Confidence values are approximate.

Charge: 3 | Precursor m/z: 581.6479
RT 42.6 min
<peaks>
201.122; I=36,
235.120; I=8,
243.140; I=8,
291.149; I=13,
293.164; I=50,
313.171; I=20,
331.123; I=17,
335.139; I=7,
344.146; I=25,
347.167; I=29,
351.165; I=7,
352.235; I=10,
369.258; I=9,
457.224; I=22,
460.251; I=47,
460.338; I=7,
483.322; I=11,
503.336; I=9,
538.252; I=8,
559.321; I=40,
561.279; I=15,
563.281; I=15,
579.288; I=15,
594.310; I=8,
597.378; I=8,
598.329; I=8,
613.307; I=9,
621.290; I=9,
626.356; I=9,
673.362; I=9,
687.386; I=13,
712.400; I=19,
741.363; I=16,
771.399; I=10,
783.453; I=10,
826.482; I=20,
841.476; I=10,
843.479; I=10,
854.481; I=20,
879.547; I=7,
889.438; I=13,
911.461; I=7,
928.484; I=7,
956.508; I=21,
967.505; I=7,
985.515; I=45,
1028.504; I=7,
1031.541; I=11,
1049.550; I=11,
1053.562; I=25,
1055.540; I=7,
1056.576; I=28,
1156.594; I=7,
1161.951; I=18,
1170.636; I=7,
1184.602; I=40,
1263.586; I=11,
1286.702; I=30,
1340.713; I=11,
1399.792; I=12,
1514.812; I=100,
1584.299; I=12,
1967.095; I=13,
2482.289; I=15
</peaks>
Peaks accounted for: 347.167 y3 +GDR | 460.251 y4 +I | 559.321 y5 +V | 687.386 y6 +Q | 889.438 y8 +MA | 1031.541 y10 +AA | 594.310 y11++ +R | 1286.702 y12 +V | 1399.792 y13 +L | 1514.812 y14 +D | 344.146 b3 +DLD | 457.224 b4 +L | 712.400 b6 +VR | 783.453 b7 +A | 854.481 b8 +A | 985.515 b9 +M | 1056.576 b10 +A | 1184.602 b11 +Q | 741.363 y7-NH3 | 1170.636 y11-NH3 | 967.505 b9-H2O | 201.122 a2 | 826.482 a8 | 369.258 internal LVR
Ranked matches:
1. DLDLVRAAMAQVIGDR, probability 0.99
PTMs: none
Elemental formula: C73H127N23O24S
Calculated mass: 1741.9145 Da
Precursor mass error: +4.2 ppm
Backbone bonds with an ion: 12 of 15
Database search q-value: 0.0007
Precursor neutral mass: 1741.922 Da
Residues the ladder does not order: D1-L2, G14-R16

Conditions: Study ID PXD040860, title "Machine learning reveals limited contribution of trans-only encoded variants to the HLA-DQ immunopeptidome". Species: Homo sapiens. Conditions of this sample: run type: fraction series; strain: IHW09013; material: HLA-homozygous B lymphoblastoid cells; medium: RPMI with 15% fetal bovine serum and sodium pyruvate; extract: HLA-DQ-bound peptides (SPVL3 antibody affinity eluate); fraction: RP-HPLC fraction 26. The experiment did not involve protease digestion of the sample. Mass spectrometer: TripleTOF 5600.